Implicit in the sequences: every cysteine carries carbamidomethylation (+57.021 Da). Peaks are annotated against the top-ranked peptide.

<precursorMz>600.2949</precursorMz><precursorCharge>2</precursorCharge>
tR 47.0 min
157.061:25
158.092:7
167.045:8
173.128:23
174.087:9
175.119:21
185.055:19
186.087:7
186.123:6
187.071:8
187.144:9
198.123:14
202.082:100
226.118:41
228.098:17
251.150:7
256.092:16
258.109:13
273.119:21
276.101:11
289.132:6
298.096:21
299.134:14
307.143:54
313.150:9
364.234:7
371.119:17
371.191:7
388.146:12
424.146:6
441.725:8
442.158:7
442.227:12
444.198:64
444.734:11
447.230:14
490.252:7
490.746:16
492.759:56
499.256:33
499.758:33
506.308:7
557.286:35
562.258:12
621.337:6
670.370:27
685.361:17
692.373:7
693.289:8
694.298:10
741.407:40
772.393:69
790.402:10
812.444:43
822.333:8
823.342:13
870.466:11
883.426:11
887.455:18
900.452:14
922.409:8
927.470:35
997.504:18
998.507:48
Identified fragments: y2 +CK (307.143), y3 +H (444.198), y4 +L (557.286), y5 +L (670.370), y6 +A (741.407), y7 +A (812.444), y8 +D (927.470), y9 +A (998.507), y9²⁺ (499.758), b2 +SN (202.082), b3 +A (273.119), b4 +D (388.146), b9²⁺ (447.230), y2-H2O (289.132), b2-NH3 (185.055), b3-NH3 (256.092), b4-NH3 (371.119), b5-NH3 (442.158), a2 (174.087), NA-CO internal (158.092), NA internal (186.087), AD internal (187.071), LH internal (251.150), ADA internal (258.109), HC internal (298.096), LLH internal (364.234), DAAL internal (371.191)
Plausible peptides:
1. SNADAALLHCK (prob. 99%)
Elemental formula: C49H82N16O17S
Calculated monoisotopic mass: 1198.5765 Da
Precursor mass error: -1.0 ppm
Bond coverage: 8 of 10
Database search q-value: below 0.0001
Protein: Acetyl-coenzyme A synthetase (acs, Q5LSF5)
Location: 206-216
Order not fixed by the main ion series: S1-N2, C10-K11
Probably co-isolated: SIPQSGGGPIER (2+, m/z 599.31): y1 (175.119), y7 (685.361), y8 (772.393), y9 (900.452), y10 (997.504)

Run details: Organisms in this study: Alteromonas macleodii and Ruegeria pomeroyi DSS-3. Sample conditions: strain: DSS-3; material: cells; medium: acetate. The digest was prepared with trypsin. The mass spectrometer was Orbitrap Fusion.